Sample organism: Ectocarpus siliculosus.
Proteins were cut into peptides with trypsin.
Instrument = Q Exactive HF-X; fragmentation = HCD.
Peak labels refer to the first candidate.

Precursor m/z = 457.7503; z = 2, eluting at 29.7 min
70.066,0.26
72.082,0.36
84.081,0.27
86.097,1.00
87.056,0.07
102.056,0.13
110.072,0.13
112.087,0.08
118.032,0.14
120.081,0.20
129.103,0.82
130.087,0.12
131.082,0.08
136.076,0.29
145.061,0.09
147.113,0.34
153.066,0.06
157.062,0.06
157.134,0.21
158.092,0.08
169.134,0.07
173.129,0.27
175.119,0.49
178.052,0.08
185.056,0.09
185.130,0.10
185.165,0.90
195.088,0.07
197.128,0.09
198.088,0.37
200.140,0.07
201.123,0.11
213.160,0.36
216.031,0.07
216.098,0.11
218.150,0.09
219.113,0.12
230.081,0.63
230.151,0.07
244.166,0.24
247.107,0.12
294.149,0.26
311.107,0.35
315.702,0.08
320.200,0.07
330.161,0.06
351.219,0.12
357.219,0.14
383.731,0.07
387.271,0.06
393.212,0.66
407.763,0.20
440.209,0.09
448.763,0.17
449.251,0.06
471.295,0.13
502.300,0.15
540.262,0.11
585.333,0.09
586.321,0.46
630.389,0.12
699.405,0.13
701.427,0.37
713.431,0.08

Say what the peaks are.
70.066 = imm(P), 72.082 = imm(V), 84.081 = imm(K-17), 86.097 = imm(L/I), 129.103 = y(1)-18, 130.087 = y(1)-17, 145.061 = b(2), 147.113 = y(1), 198.088 = b(3)-18, 200.140 = y(2)-18, 201.123 = y(2)-17, 216.098 = b(3), 218.150 = y(2), 471.295 = y(5), 586.321 = y(6), 699.405 = y(7)

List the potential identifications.
GSAIN[+0.9840]GPVAK, 99%

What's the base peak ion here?
The peak at m/z 86.097 is assigned to imm(L/I), which represents the immonium ion of leucine or isoleucine.

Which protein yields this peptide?
60S ribosomal protein L23 (Esi_0174_0048, D8LGN4), residues 114 to 123.

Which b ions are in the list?
b2 and b3.

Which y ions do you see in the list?
y1, y2, y5, y6 and y7.